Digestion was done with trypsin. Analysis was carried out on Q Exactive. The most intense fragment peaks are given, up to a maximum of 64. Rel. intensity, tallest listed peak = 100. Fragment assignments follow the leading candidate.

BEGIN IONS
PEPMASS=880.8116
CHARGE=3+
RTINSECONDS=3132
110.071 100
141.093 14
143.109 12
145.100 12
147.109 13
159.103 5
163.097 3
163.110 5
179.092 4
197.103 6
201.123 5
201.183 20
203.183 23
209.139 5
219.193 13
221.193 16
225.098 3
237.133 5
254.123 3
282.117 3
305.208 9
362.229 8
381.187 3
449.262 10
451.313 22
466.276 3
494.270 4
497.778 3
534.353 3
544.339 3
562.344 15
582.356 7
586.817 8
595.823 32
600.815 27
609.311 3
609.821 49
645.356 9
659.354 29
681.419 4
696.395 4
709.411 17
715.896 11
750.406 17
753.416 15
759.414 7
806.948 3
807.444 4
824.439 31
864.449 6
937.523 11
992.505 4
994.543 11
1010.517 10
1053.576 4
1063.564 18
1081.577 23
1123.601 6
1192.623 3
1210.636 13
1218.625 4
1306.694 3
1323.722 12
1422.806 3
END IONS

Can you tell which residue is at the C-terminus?
Lysine (K).

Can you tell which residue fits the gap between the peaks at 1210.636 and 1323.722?
Observed difference: 113.086. Matching residue: leucine or isoleucine (L/I). Residue mass: 113.084.

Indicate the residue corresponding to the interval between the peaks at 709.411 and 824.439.
A residue mass of 115.027, that of asparagine (N) with deamidation, matches the observed gap of 115.028.

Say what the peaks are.
451.313: y1 | 582.356: y2 | 696.395: y3 | 753.416: y4 | 1010.517: y6 | 1123.601: y7 | 1210.636: y8 | 1323.722: y9 | 362.229: b1 | 449.262: b2 | 562.344: b3 | 709.411: b4 | 824.439: b5 | 937.523: b6 | 994.543: b7 | 1081.577: b8 | 1218.625: b9 | 609.821: b9 2+ | 659.354: b10 2+ | 715.896: b11 2+ | 759.414: b12 2+ | 864.449: y5-NH3 | 992.505: y6-H2O | 1192.623: y8-H2O | 1306.694: y9-NH3 | 544.339: b3-H2O | 1063.564: b8-H2O | 600.815: b9-H2O 2+ | 750.406: b12-H2O 2+ | 806.948: b13-H2O 2+ | 807.444: b13-NH3 2+ | 534.353: a3 | 681.419: a4 | 1053.576: a8 | 197.103: internal SH-CO | 201.123: internal SI | 209.139: internal HV-CO | 225.098: internal SH | 237.133: internal HV | 282.117: internal GSH | 381.187: internal GSHV | 110.071: immonium H | 305.208: cleaved tag

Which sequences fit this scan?
[iTRAQ8plex]-GSIFN[Deamidated]LGSHVLSLEQGNMK[iTRAQ8plex]
P(correct): 99%
Runners-up: none found